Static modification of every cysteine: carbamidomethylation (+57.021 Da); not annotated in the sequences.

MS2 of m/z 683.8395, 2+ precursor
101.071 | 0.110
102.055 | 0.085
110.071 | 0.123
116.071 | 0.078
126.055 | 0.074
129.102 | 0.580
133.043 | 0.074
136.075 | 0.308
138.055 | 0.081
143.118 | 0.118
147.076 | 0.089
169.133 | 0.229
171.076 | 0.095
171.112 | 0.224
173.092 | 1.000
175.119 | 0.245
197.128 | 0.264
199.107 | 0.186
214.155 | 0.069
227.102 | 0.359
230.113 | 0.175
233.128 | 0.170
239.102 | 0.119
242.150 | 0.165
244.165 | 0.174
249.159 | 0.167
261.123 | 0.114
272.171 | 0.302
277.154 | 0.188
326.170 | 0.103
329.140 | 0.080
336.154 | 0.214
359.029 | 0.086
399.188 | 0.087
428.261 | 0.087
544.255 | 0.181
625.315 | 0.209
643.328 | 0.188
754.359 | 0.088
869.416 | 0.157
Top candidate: VPEPGCTKVPEPG (prob. 65%); alternatively none of these (prob. 35%)
Neutral mass: 1365.664 Da
Peak identities:
102.055 Imm-E
133.043 Imm-C(cam)
169.133 a2
173.092 y2
197.128 b2
326.170 b3
399.188 y4
544.255 int. PGCTK
869.416 b8

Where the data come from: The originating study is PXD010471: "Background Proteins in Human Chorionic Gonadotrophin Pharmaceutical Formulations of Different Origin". Sample from Homo sapiens. Enzyme used for proteolysis: trypsin. Instrument and fragmentation method: Q Exactive, HCD.